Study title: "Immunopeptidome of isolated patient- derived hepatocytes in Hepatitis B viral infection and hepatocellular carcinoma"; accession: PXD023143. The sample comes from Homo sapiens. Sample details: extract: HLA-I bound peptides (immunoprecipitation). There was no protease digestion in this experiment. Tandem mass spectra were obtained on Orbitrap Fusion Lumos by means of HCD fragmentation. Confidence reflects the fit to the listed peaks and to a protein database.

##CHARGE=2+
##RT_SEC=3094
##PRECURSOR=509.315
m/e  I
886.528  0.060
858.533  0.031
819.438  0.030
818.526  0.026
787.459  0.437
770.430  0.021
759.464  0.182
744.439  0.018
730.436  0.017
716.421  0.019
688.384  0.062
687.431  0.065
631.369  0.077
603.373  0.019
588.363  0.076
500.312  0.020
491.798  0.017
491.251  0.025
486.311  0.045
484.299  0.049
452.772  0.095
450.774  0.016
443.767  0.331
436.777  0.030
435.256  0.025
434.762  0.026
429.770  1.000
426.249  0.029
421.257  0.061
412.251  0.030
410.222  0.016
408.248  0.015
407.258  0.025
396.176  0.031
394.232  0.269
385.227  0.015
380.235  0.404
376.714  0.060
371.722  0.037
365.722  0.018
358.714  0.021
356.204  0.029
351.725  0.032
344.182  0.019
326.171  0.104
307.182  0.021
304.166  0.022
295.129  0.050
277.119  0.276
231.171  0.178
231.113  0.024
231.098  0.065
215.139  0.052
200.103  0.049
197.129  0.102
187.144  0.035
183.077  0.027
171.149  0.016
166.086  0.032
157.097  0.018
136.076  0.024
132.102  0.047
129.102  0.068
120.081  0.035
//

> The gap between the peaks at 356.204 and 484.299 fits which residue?
The gap is 128.095, which matches lysine (K), residue mass 128.095.

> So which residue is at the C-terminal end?
That is leucine or isoleucine (L/I).

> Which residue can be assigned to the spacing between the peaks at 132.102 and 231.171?
Spacing 99.069 -> valine (V), residue mass 99.068.

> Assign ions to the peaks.
132.102 (y1 +L) | 231.171 (y2 +V) | 818.526 (y7) | 200.103 (b2 +AQ) | 356.204 (b3 +R) | 484.299 (b4 +K) | 631.369 (b5 +F) | 688.384 (b6 +G) | 787.459 (b7 +V) | 394.232 (b7^2) | 886.528 (b8 +V) | 443.767 (b8^2) | 183.077 (b2-NH3) | 307.182 (b5-H2O^2) | 770.430 (b7-NH3) | 385.227 (b7-H2O^2) | 434.762 (b8-H2O^2) | 435.256 (b8-NH3^2) | 603.373 (a5) | 759.464 (a7) | 858.533 (a8) | 500.312 (prec-H2O^2) | 304.166 (internal FGV) | 120.081 (F immonium)

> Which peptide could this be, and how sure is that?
{"AQRKFGVVL": "99%"}

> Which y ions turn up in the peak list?
y1, y2 and y7.

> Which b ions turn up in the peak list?
b2, b3, b4, b5, b6, b7 and b8.

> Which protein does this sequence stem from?
Coatomer subunit epsilon (COPE, O14579), residues 62 to 70.